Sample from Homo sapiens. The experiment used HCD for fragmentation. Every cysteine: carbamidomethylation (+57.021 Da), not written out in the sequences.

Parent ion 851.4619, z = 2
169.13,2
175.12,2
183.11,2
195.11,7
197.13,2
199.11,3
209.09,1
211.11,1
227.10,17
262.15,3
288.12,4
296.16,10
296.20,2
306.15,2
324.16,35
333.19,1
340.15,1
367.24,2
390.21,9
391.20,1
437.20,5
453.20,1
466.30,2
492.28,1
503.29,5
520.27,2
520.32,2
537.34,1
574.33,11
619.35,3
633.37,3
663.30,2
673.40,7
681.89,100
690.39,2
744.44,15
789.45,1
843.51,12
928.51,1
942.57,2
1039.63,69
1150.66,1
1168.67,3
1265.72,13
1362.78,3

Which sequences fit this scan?
[Gln->pyro-Glu]-QVEPPEPVVAVALGASR
Match confidence: secure, 99%

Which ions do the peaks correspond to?
681.89 y14²⁺ | 1039.63 y11 | 324.16 int. EPP | 227.10 int. EP | 744.44 y8 | 1265.72 y13 | 843.51 y9 | 574.33 y6 | 390.21 y4 | 673.40 y7 | 195.11 int. PP | 437.20 b4 | 503.29 y5 | 1168.67 y12 | 619.35 int. PPEPVV | 633.37 y13²⁺ | 1362.78 y14 | 262.15 y2 | 199.11 int. EP-CO | 367.24 int. PVVA | 520.32 y11²⁺ | 663.30 b6 | 169.13 int. PV-CO | 183.11 a2 | 306.15 int. EPP-H2O | 466.30 int. PVVAV | 296.20 int. PVV | 942.57 y10 | 175.12 y1 | 197.13 int. PV | 211.11 b2 | 340.15 b3 | 209.09 int. EP-H2O | 537.34 int. PVVAVA | 453.20 int. EPPE | 333.19 y3 | 1150.66 y12-H2O

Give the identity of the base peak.
You are looking at y14²⁺ at m/z 681.89, which corresponds to the last 14 residues (PPEPVVAVALGASR), charge 2+.

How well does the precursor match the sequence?
theoretical_mz=851.4621; error=-0.3 ppm.

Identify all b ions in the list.
b2, b3, b4 and b6.